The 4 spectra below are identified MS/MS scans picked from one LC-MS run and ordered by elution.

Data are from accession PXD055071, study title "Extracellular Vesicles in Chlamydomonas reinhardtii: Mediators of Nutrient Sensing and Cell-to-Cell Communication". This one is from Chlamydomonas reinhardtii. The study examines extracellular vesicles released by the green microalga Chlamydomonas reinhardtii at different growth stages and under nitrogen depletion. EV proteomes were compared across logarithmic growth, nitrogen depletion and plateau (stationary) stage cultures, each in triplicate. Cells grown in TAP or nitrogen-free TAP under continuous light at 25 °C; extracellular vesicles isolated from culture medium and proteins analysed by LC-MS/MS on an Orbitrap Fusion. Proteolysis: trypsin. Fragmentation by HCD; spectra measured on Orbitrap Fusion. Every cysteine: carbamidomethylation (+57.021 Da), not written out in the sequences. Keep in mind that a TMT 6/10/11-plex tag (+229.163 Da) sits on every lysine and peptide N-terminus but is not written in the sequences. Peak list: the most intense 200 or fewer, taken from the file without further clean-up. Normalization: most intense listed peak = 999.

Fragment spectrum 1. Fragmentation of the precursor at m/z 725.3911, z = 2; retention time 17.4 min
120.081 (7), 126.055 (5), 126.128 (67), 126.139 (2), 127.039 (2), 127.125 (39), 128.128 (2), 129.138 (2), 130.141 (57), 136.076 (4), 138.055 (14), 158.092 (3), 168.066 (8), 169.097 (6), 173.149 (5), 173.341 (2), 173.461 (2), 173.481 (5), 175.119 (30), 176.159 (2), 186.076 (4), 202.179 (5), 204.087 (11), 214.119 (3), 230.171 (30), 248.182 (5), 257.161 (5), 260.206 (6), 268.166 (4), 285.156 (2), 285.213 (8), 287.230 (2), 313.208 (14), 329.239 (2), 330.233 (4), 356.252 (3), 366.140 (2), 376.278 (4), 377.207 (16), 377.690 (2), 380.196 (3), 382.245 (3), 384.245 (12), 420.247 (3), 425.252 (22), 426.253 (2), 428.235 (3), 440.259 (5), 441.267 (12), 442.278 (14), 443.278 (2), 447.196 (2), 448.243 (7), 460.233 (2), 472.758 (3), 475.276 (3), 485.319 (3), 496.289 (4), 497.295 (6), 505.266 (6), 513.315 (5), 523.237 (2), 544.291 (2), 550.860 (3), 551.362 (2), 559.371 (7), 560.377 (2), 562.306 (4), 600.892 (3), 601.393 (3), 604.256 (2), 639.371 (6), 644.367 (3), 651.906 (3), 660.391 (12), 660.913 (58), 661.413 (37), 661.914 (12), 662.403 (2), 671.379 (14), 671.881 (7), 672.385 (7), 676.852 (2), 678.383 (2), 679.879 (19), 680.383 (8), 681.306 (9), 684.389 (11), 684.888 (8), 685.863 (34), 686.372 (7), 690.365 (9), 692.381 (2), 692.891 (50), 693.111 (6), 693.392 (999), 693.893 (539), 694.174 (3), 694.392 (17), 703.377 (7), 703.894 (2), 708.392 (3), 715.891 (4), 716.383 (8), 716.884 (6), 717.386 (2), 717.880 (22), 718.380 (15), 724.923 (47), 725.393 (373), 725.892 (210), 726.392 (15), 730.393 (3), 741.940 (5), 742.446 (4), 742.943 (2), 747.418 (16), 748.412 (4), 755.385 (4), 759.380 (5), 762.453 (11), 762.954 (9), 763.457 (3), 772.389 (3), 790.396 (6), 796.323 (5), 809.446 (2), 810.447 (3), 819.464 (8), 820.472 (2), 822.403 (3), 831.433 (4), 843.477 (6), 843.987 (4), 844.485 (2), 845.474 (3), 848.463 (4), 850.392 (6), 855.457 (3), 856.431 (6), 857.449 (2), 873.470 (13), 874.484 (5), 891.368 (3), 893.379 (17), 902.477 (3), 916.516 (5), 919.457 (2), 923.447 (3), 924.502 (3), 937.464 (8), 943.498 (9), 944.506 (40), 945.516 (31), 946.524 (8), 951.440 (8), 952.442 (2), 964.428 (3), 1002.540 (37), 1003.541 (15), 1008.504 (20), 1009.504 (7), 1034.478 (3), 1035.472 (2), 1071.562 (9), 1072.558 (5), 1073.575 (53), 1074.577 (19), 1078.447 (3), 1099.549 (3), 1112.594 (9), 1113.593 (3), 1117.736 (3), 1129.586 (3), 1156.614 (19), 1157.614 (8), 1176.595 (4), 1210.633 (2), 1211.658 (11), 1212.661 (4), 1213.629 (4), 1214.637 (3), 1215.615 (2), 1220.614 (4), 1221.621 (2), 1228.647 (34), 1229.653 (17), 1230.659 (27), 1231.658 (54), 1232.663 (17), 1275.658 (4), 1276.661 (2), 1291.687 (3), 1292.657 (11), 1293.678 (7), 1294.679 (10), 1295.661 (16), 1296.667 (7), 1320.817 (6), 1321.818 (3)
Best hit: M(ox)AGPTSFAPAVR [90%]
Precursor mass error: +1.9 ppm
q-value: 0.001
Organism: Chlamydomonas reinhardtii
Fragment matches: 693.392 p-CH4SO²⁺; 693.893 p-CH4SO²⁺ iso1; 725.393 p²⁺; 725.892 p²⁺ iso1; 126.128 reporter; 130.141 reporter; 1073.575 y11; 944.506 b8-CH4SO; 127.125 reporter; 1002.540 y10; 945.516 b8-CH4SO iso1; 230.171 cleaved tag; 175.119 y1; 425.252 y4-NH3; 1008.504 b8; 1074.577 y11 iso1; 694.392 p-CH4SO²⁺ iso2; 747.418 y7; 377.207 b1; 726.392 p²⁺ iso2; 1003.541 y10 iso1; 442.278 y4; 873.470 b7-CH4SO; 441.267 b3-CH4SO; 660.391 y6; 384.245 b2-CH4SO; 1211.658 b11-CH4SO; 1112.594 b10-CH4SO; 946.524 b8-CH4SO iso2; 937.464 b7; 716.383 p-H2O²⁺; 448.243 b2; 1009.504 b8 iso1; 120.081 immonium F; 505.266 b3; 790.396 b6; 639.371 b5-CH4SO; 716.884 p-H2O²⁺ iso1; 257.161 y2-NH3; 513.315 y5; 1275.658 b11; 848.463 y8; 1212.661 b11-CH4SO iso1; 496.289 y5-NH3; 1176.595 b10; 831.433 y8-NH3; 730.393 y7-NH3; 158.092 y1-NH3; 420.247 a2; 772.389 b6-H2O; 1113.593 b10-CH4SO iso1; 128.128 reporter; 426.253 y4-NH3 iso1; 129.138 reporter; 919.457 b7-H2O; 1276.661 b11 iso1; 443.278 y4 iso1; 717.386 p-H2O²⁺ iso2

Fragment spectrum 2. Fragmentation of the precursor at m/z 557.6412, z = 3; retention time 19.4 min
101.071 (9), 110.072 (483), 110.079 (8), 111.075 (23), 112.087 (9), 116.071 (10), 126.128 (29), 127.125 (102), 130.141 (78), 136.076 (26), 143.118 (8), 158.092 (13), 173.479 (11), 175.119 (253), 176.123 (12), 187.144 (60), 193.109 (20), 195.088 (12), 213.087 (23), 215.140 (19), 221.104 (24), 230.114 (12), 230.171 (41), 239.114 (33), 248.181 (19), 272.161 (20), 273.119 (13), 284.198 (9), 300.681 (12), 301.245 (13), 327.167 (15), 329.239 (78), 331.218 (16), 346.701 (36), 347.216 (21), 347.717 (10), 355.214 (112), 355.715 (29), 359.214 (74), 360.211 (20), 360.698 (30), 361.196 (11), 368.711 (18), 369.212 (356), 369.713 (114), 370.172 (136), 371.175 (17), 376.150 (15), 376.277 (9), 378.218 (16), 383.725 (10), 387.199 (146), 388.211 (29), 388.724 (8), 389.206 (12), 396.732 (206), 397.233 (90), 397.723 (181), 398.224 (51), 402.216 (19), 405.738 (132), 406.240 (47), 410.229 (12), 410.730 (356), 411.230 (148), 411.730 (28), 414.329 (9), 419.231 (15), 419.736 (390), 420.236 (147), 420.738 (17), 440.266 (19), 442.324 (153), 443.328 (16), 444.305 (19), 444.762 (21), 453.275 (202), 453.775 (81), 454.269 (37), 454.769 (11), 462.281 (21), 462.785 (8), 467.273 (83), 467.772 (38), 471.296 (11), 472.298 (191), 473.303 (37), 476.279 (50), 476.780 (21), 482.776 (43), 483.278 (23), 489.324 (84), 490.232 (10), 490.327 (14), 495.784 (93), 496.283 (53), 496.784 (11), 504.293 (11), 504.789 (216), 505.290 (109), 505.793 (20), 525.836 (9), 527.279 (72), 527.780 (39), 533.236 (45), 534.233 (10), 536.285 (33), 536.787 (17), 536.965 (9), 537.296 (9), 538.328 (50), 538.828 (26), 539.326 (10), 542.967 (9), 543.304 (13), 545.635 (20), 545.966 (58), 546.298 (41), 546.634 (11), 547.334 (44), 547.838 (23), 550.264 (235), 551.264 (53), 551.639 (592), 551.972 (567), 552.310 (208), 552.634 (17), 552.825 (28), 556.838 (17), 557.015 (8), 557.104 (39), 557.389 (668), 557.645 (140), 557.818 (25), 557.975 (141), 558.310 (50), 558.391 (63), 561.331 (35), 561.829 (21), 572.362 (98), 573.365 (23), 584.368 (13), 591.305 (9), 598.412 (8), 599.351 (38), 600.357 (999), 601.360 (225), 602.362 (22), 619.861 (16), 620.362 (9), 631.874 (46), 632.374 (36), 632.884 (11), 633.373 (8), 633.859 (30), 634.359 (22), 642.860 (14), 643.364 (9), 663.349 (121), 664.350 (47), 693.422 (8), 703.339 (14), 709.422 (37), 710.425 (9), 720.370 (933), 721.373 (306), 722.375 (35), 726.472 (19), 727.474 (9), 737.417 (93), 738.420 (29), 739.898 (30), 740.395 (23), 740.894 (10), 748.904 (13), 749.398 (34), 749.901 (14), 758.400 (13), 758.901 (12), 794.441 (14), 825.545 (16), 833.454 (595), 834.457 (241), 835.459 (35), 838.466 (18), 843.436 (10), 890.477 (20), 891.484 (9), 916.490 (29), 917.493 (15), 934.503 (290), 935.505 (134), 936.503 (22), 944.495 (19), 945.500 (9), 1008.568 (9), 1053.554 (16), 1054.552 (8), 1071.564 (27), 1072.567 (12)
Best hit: ELQHTLGIYPDR [99%]
Precursor mass error: +1.6 ppm
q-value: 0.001
Organism: Chlamydomonas reinhardtii
Fragment matches: 600.357 b3; 720.370 y6; 833.454 y7; 551.639 p-H2O³⁺; 551.972 p-H2O³⁺ iso1; 110.072 immonium H; 419.736 b5²⁺; 410.730 b5-H2O²⁺; 369.212 b4²⁺; 721.373 y6 iso1; 934.503 y8; 175.119 y1; 834.457 y7 iso1; 550.264 y4; 601.360 b3 iso1; 504.789 b7²⁺; 552.310 p-H2O³⁺ iso2; 472.298 b2; 411.230 b5-H2O²⁺ iso1; 420.236 b5²⁺ iso1; 387.199 y3; 557.975 p³⁺ iso1; 557.645 p³⁺; 370.172 y3-NH3; 935.505 y8 iso1; 663.349 y5; 369.713 b4²⁺ iso1; 505.290 b7²⁺ iso1; 127.125 reporter; 572.362 a3; 737.417 b4; 495.784 b7-H2O²⁺; 467.273 b6-H2O²⁺; 130.141 reporter; 359.214 b1; 527.279 y9-H2O²⁺; 187.144 internal TL-CO; 551.264 y4 iso1; 496.283 b7-H2O²⁺ iso1; 476.279 b6²⁺; 558.310 p³⁺ iso2; 664.350 y5 iso1; 533.236 y4-NH3; 230.171 cleaved tag; 527.780 y9-H2O²⁺ iso1; 467.772 b6-H2O²⁺ iso1; 709.422 a4; 473.303 b2 iso1; 561.331 b8²⁺; 722.375 y6 iso2; 835.459 y7 iso2; 239.114 internal HT; 536.285 y9²⁺; 739.898 b11-H2O²⁺; 360.698 b4-NH3²⁺; 633.859 b9-H2O²⁺; 126.128 reporter; 738.420 b4 iso1; 916.490 y8-H2O; 411.730 b5-H2O²⁺ iso2; 1071.564 y9; 136.076 immonium Y; 221.104 internal HT-H2O; 740.395 b11-H2O²⁺ iso1; 573.365 a3 iso1; 111.075 immonium H iso1; 213.087 internal PD; 634.359 b9-H2O²⁺ iso1; 602.362 b3 iso2; 936.503 y8 iso2; 476.780 b6²⁺ iso1; 561.829 b8²⁺ iso1; 360.211 b4-H2O²⁺; 505.793 b7²⁺ iso2; 272.161 internal TLG; 444.305 a2; 215.140 internal TL; 838.466 b5; 420.738 b5²⁺ iso2; 371.175 y3-NH3 iso1; 536.787 y9²⁺ iso1; 1053.554 y9-H2O; 331.218 a1; 917.493 y8-H2O iso1; 376.150 internal YPD; 642.860 b9²⁺; 703.339 y6-NH3; 748.904 b11²⁺; 158.092 y1-NH3; 273.119 y2-NH3; 1072.567 y9 iso1; 176.123 y1 iso1; 496.784 b7-H2O²⁺ iso2; 361.196 b4-NH3²⁺ iso1; 740.894 b11-H2O²⁺ iso2; 112.087 immonium R-NH3; 643.364 b9²⁺ iso1; 710.425 a4 iso1; 284.198 internal LGI; 1008.568 b7; 591.305 y10-H2O²⁺; 101.071 immonium Q; 1054.552 y9-H2O iso1

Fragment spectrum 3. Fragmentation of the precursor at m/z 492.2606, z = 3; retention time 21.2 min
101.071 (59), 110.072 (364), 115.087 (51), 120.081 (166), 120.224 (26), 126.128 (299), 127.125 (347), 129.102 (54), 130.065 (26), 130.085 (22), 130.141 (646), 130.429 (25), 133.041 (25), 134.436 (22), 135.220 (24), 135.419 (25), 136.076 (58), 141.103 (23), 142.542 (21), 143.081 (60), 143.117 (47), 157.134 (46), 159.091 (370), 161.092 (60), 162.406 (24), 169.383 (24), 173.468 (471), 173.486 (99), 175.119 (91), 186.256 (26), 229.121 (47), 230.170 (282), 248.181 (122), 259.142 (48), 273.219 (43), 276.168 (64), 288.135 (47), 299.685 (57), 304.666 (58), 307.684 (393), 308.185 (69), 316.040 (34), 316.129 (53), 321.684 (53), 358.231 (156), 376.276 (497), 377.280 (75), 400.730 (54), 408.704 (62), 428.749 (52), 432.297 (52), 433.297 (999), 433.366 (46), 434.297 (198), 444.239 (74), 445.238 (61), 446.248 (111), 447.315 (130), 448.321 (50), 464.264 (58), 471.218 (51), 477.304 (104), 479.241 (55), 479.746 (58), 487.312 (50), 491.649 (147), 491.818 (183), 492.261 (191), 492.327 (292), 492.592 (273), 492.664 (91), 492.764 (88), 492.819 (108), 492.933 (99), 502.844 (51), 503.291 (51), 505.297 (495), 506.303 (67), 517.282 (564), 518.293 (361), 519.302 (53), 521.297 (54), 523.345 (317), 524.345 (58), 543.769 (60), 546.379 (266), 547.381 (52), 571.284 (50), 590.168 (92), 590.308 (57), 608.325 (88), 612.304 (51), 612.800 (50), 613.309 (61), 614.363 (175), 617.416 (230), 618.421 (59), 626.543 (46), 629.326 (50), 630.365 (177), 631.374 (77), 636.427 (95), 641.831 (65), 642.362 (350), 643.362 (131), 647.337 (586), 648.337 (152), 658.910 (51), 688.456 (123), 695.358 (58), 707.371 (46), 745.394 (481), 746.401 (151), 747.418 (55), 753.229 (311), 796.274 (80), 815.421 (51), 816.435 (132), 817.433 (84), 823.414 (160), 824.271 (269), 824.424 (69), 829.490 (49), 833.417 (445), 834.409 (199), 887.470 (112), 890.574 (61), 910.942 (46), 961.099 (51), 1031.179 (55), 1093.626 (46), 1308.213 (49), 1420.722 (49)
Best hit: QFHWEEITR [98%]
Precursor mass error: +2.2 ppm
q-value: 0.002
Organism: Chlamydomonas reinhardtii
Fragment matches: 130.141 reporter; 647.337 y5; 505.297 b2; 833.417 y6; 159.091 immonium W; 110.072 immonium H; 518.293 y4; 642.362 b3; 127.125 reporter; 126.128 reporter; 230.170 cleaved tag; 492.592 p³⁺ iso1; 492.261 p³⁺; 614.363 a3; 120.081 immonium F; 358.231 b1; 648.337 y5 iso1; 643.362 b3 iso1; 477.304 a2; 175.119 y1; 506.303 b2 iso1; 641.831 b8-H2O²⁺; 276.168 y2; 408.704 y6-NH3²⁺; 543.769 b6²⁺; 101.071 immonium Q; 479.746 b5²⁺ iso1; 479.241 b5²⁺; 321.684 b3²⁺; 471.218 internal FHW; 815.421 y6-H2O; 629.326 y5-H2O; 259.142 y2-NH3

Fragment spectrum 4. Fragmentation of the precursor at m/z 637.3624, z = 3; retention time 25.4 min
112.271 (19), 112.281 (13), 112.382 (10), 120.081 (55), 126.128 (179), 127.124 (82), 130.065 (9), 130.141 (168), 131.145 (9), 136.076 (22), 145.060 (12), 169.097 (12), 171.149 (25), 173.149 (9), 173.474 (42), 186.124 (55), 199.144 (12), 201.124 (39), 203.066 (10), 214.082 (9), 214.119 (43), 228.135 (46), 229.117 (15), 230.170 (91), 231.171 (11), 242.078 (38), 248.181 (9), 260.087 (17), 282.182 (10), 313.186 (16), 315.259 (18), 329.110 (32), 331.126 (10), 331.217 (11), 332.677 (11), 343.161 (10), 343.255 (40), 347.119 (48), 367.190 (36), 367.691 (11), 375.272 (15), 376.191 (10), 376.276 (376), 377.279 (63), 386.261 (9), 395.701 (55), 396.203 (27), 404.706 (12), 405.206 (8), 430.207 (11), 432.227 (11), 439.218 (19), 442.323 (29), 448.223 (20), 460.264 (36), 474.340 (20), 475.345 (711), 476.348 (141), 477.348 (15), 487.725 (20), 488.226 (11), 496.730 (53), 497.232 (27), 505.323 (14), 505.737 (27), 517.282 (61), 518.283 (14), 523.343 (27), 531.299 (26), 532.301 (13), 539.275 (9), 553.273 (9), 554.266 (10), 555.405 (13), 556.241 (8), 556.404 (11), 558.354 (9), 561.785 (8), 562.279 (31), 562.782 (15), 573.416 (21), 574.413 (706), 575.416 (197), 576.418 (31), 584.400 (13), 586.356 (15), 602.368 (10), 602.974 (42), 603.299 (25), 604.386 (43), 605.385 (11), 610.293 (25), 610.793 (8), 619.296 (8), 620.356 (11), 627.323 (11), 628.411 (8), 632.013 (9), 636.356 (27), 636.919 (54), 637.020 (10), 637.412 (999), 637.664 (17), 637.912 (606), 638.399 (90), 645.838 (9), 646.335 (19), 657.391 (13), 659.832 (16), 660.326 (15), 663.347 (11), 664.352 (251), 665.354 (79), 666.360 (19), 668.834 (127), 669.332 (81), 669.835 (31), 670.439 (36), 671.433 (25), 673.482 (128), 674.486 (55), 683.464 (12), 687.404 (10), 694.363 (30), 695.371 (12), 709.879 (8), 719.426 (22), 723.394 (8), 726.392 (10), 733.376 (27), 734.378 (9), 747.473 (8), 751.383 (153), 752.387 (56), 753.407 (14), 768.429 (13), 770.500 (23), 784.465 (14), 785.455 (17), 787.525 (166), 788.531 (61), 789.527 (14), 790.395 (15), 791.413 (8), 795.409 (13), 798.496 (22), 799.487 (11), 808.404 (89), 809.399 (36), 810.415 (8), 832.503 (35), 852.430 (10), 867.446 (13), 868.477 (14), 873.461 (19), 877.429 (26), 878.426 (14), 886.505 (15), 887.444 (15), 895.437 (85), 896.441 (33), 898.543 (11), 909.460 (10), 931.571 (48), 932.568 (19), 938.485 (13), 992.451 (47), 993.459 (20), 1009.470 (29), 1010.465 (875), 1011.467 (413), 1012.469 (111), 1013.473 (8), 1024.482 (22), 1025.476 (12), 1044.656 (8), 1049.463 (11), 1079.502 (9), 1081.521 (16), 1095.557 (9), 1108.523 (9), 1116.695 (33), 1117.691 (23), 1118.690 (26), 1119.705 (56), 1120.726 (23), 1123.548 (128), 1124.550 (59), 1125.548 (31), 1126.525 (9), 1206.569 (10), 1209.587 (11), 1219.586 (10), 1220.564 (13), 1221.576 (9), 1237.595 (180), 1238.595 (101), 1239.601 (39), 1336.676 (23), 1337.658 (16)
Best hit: TEGFSGSDINVVVK [99%]
Precursor mass error: +4.8 ppm
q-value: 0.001
Organism: Chlamydomonas reinhardtii
Fragment matches: 1010.465 b8; 475.345 y2; 574.413 y3; 1011.467 b8 iso1; 376.276 y1; 664.352 b4; 575.416 y3 iso1; 1237.595 b10; 126.128 reporter; 130.141 reporter; 787.525 y5; 751.383 b5; 476.348 y2 iso1; 673.482 y4; 1123.548 b9; 1012.469 b8 iso2; 1238.595 b10 iso1; 230.170 cleaved tag; 808.404 b6; 895.437 b7; 127.124 reporter; 665.354 b4 iso1; 377.279 y1 iso1; 517.282 b3; 788.531 y5 iso1; 1124.550 b9 iso1; 752.387 b5 iso1; 120.081 immonium F; 674.486 y4 iso1; 186.124 internal NV-CO; 347.119 internal SGSD; 992.451 b8-H2O; 228.135 internal IN; 214.119 internal NV; 201.124 internal DI-CO; 1239.601 b10 iso2; 242.078 internal GSD-H2O; 460.264 b2; 896.441 b7 iso1; 1125.548 b9 iso2; 576.418 y3 iso2; 733.376 b5-H2O; 636.356 a4; 877.429 b7-H2O; 171.149 internal VV-CO; 770.500 y5-NH3; 993.459 b8-H2O iso1; 666.360 b4 iso2; 646.335 b4-H2O; 260.087 internal GSD; 313.186 internal NVV; 790.395 b6-H2O; 229.117 internal DI; 477.348 y2 iso2; 789.527 y5 iso2; 518.283 b3 iso1; 878.426 b7-H2O iso1; 1220.564 b10-NH3; 867.446 a7; 199.144 internal VV; 145.060 internal SG; 556.404 y3-H2O; 331.217 b1; 231.171 cleaved tag iso1; 1219.586 b10-H2O; 343.161 internal DIN; 203.066 internal SD; 1095.557 a9; 131.145 reporter; 734.378 b5-H2O iso1; 1221.576 b10-NH3 iso1; 1013.473 b8 iso3; 723.394 a5